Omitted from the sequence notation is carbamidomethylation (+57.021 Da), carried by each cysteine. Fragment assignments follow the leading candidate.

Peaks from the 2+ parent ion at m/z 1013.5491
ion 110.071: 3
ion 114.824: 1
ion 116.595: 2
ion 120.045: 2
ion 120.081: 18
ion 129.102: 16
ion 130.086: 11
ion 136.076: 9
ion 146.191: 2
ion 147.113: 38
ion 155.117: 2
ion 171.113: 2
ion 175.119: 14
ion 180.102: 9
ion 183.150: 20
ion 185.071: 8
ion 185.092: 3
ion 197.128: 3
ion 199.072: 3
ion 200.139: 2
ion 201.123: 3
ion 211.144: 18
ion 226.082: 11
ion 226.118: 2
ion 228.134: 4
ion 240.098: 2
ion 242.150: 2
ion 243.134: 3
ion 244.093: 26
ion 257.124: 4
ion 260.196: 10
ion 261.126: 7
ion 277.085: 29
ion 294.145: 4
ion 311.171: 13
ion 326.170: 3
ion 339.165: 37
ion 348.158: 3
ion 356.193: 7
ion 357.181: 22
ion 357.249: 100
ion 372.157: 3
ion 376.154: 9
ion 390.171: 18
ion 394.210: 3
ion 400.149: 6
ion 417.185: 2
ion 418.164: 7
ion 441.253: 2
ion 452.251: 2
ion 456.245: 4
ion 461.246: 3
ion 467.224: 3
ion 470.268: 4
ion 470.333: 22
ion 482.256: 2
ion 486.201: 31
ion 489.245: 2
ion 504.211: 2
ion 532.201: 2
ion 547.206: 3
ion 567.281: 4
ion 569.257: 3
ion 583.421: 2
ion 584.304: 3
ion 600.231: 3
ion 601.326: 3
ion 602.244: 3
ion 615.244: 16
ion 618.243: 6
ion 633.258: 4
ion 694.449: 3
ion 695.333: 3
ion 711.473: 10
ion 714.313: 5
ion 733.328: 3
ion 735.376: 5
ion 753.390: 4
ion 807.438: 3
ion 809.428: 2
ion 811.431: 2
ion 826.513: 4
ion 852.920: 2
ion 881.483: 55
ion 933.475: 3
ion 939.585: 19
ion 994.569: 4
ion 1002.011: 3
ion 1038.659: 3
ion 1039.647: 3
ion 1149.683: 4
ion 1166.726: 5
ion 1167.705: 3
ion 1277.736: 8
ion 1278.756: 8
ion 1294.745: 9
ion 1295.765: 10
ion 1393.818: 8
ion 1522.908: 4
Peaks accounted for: 147.113 = y1 | 260.196 = y2 | 357.249 = y3 | 470.333 = y4 | 583.421 = y5 | 711.473 = y6 | 826.513 = y7 | 939.585 = y8 | 1038.659 = y9 | 1166.726 = y10 | 1393.818 = y12 | 1522.908 = y13 | 244.093 = b2 | 357.181 = b3 | 504.211 = b4 | 633.258 = b5 | 129.102 = y1-H2O | 130.086 = y1-NH3 | 694.449 = y6-NH3 | 1149.683 = y10-NH3 | 1277.736 = y11-NH3 | 226.082 = b2-H2O | 339.165 = b3-H2O | 486.201 = b4-H2O | 569.257 = b5-CH4SO | 615.244 = b5-H2O | 714.313 = b6-H2O | 183.150 = internal LP-CO | 200.139 = internal NL-CO | 211.144 = internal LP | 228.134 = internal NL | 242.150 = internal QL | 257.124 = internal QQ | 261.126 = internal LM[Oxidation] | 277.085 = internal M[Oxidation]E | 356.193 = internal VQQ | 372.157 = internal LM[Oxidation]E-H2O | 376.154 = internal M[Oxidation]EV | 390.171 = internal LM[Oxidation]E | 456.245 = internal QVLD
Suggested sequence: ENLM[Oxidation]EVQQVLDQLLPLK
Confidence in the match: 99%
Modified residues: oxidation on M4
Chemical formula: C89H152N22O29S
Precursor mass error: +1.0 ppm
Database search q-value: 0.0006
Protein's organism: Spodoptera frugiperda
Neutral mass: 2025.084 Da

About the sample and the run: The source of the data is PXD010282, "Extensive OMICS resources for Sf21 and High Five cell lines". The study's record names Spodoptera frugiperda and Trichoplusia ni. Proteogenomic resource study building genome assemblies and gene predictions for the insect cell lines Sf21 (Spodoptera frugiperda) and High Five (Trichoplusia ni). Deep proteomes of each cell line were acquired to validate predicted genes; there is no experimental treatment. Experimental condition: strain: Sf21; material: cells; extract: tryptic peptides, high pH reversed-phase prefractionated; method: MaxQuant Andromeda peak list, HCD FTMS. Protein cleavage by trypsin. Fragments with a clear isotope pattern were recalculated as singly charged ions.